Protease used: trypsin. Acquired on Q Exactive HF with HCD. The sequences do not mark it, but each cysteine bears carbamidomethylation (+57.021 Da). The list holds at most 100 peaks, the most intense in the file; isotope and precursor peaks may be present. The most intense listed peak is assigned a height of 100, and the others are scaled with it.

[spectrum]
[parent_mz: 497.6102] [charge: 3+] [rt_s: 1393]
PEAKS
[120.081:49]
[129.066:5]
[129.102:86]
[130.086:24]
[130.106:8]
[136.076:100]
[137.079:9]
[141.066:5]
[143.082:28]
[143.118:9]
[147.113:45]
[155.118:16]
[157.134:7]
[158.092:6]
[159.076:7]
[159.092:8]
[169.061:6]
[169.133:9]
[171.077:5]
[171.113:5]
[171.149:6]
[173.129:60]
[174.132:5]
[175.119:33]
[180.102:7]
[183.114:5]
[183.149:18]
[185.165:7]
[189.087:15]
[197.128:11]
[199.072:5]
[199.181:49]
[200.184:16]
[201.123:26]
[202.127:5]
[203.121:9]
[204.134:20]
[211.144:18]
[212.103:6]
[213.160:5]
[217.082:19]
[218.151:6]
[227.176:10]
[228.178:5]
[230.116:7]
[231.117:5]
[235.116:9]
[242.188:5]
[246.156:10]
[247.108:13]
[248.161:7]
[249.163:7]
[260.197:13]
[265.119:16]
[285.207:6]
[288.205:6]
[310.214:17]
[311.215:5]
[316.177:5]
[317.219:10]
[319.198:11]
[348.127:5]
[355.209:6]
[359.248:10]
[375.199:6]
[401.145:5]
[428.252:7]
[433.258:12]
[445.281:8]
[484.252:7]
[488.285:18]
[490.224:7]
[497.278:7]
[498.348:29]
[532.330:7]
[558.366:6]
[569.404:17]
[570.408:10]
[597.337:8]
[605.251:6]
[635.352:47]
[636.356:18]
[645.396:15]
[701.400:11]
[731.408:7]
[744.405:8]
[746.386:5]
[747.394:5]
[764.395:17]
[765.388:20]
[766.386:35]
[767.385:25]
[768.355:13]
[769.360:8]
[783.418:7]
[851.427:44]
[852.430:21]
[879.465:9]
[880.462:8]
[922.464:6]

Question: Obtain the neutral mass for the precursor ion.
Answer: The calculation (m/z − 1.00728) × 3 returns 1489.809 Da.

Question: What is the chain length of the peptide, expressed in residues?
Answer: The peptide is 13 residues long.

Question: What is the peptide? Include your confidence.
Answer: HPVVVSQFIEHAK
Est. probability: 99%

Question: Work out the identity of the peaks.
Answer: 120.081 = F immonium, 129.102 = y(1)-H2O, 130.086 = y(1)-NH3, 130.106 = y(1)-H2O+i, 147.113 = y(1), 201.123 = y(2)-NH3, 202.127 = y(2)-NH3+i, 218.151 = y(2), 235.116 = b(2), 316.177 = b(3)-H2O, 355.209 = y(3), 433.258 = b(4), 484.252 = y(4), 532.330 = b(5), 597.337 = y(5), 744.405 = y(6)
Another precursor seems to contribute: AASEFEALR (2+), giving 143.082 = b(2), 175.119 = y(1), 230.116 = b(3), 288.205 = y(2), 488.285 = y(4), 635.352 = y(5), 764.395 = y(6), 851.427 = y(7), 922.464 = y(8)